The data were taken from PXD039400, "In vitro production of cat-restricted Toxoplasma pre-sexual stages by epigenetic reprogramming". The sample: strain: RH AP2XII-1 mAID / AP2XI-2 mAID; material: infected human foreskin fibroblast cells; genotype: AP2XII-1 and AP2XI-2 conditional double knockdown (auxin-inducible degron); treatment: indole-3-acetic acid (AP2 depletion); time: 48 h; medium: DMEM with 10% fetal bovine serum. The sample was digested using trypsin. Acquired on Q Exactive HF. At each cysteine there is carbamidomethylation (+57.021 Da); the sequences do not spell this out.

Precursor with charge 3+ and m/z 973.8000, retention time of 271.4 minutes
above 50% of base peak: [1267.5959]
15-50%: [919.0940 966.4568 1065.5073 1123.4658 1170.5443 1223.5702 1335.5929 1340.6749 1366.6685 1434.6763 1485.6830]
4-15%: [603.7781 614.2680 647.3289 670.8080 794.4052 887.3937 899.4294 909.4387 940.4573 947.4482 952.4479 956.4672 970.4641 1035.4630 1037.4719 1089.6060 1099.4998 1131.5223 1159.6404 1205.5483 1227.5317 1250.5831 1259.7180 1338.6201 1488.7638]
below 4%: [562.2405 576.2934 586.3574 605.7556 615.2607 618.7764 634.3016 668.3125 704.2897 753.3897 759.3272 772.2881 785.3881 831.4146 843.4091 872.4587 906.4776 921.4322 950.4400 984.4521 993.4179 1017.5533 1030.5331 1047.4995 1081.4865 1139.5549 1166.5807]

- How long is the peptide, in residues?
  Residues: 27.

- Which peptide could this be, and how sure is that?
  LVPGRDDCAFFGVFDGTVGDFASENVK
How sure: almost certain

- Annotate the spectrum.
  576.29 is y5, 647.33 is y6 +A, 794.41 is y7 +F, 909.44 is y8 +D, 966.46 is y9 +G, 1065.51 is y10 +V, 1166.58 is y11 +T, 1223.57 is y12 +G, 1338.62 is y13 +D, 1485.68 is y14 +F, 753.39 is b7, 984.45 is b9 +CA, 1131.52 is b10 +F, 1335.59 is b12 +FG, 668.31 is b12(2+), 1434.68 is b13 +V, 1047.50 is y10-H2O, 603.78 is y12-NH3(2+)

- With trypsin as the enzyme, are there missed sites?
  1, located after R5.

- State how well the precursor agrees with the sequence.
  Since the calculated m/z is 973.7921, the error works out to +8.1 ppm.